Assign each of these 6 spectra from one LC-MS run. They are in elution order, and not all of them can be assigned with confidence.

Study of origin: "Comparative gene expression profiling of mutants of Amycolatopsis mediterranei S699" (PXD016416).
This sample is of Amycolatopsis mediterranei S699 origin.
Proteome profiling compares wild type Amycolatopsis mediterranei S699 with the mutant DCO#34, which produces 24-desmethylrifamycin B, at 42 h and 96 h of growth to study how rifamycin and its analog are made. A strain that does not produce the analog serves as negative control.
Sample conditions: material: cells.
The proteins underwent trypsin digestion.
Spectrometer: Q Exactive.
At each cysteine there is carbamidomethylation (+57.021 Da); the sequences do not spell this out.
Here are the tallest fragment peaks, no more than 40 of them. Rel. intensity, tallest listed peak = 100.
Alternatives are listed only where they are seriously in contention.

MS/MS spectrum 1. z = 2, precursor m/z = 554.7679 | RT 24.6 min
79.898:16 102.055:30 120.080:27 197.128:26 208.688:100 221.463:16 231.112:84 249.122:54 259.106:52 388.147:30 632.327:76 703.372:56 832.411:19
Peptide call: EFEASQAAQK (0.90)
Backbone bonds with an ion: 3 of 9
Matched peaks:
y6: 632.327
y7: 703.372
y8: 832.411
b2-H2O: 259.106
b3-H2O: 388.147
a1: 102.055
a2: 249.122
immonium F: 120.080

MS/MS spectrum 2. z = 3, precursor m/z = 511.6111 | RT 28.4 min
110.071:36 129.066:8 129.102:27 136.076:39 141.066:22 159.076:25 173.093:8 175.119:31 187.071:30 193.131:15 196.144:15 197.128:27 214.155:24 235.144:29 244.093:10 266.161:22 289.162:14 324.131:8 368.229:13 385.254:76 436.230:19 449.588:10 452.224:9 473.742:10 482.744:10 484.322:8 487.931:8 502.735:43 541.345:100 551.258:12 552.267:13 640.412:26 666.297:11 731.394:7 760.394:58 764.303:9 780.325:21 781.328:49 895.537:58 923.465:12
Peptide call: ADGEHKPGTVGVPLR (0.99)
Backbone bonds with an ion: 9 of 14
Matched peaks:
y1: 175.119
y3: 385.254
y3^2: 193.131
y4: 484.322
y5: 541.345
y6: 640.412
y9: 895.537
y13^3: 449.588
y14^2: 731.394
y14^3: 487.931
b2: 187.071
b3: 244.093
y3-NH3: 368.229
a2: 159.076
internal VP: 197.128
internal HK: 266.161
internal GEH: 324.131
internal GEHK: 452.224
immonium H: 110.071
Probable second peptide in the scan: QIDNDFGGR (2+, m/z 511.24): y3 289.162, y4 436.230, y5 551.258, y7 780.325

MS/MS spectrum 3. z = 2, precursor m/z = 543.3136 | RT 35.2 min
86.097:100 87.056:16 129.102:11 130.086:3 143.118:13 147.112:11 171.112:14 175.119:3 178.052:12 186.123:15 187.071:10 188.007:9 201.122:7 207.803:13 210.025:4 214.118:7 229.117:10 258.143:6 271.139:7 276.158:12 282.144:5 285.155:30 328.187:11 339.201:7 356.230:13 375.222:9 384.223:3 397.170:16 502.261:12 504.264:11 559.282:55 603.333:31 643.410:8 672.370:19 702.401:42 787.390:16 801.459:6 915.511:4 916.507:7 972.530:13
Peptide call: LGNVVVEVEK (0.99)
Backbone bonds with an ion: 8 of 9
Matched peaks:
y1: 147.112
y3: 375.222
y4: 504.264
y5: 603.333
y6: 702.401
y8: 915.511
y9: 972.530
b2: 171.112
b3: 285.155
b4: 384.223
y1-H2O: 129.102
y1-NH3: 130.086
y2-H2O: 258.143
a2: 143.118
a4: 356.230
internal NV-CO: 186.123
internal VE-CO: 201.122
internal NV: 214.118
internal VE: 229.117
internal GNV: 271.139
internal VVE: 328.187
immonium L/I: 86.097
immonium N: 87.056

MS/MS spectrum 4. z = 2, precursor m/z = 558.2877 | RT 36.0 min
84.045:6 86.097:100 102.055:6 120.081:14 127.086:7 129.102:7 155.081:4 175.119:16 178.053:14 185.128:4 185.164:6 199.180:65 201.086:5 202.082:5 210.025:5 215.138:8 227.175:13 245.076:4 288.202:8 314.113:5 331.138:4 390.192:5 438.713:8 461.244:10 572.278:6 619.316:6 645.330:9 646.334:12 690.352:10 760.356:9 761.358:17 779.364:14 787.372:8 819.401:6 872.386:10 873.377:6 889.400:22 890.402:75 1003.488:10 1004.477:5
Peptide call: LIEDNNELR (0.99)
Backbone bonds with an ion: 5 of 8
Matched peaks:
y1: 175.119
y2: 288.202
y5: 645.330
y6: 760.356
y7: 889.400
b2: 227.175
a2: 199.180
internal ED: 245.076
immonium E-H2O: 84.045
immonium L/I: 86.097
immonium E: 102.055

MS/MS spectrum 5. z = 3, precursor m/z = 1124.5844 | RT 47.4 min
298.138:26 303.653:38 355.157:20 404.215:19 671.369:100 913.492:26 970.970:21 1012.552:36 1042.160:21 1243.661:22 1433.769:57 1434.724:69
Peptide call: GAPVVSIRPGAVEAEPAEGAAAEETVELPAVDAAK (0.60)
Matched peaks:
y4: 404.215
y7: 671.369
y9: 913.492
y10: 1012.552
b15: 1433.769
internal AEP: 298.138
internal PAEG: 355.157

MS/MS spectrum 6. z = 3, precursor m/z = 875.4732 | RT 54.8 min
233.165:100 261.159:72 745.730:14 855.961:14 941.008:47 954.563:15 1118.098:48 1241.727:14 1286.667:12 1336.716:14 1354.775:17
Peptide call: LFEPSGIGLLNFAAAEDKNTYIIK (0.60)
Matched peaks:
y12: 1336.716
y15^2: 855.961
y17^2: 941.008
y21^2: 1118.098
b2: 261.159
a2: 233.165